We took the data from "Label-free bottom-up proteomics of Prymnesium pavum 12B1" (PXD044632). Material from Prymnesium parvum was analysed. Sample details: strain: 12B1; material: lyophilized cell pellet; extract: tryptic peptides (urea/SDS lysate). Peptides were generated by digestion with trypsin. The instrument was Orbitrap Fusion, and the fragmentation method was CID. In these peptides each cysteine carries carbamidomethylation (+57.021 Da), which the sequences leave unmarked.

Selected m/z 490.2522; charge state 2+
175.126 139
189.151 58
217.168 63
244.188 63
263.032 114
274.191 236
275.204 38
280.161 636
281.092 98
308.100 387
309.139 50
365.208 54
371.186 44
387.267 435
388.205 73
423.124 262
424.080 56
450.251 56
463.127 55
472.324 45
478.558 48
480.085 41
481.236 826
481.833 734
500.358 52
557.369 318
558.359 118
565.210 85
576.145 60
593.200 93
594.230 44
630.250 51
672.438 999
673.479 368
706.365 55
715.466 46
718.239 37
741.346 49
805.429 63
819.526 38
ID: CFDGLIVR
Reliability: 65%
Runners-up: CFDGIIVR, probability 35%
These differ only by I and L, which have the same mass.
Explained peaks (best match): 274.191 [y2+] | 308.100 [b2+] | 387.267 [y3+] | 423.124 [b3+] | 481.236 [p-H2O++] | 500.358 [y4+] | 557.369 [y5+]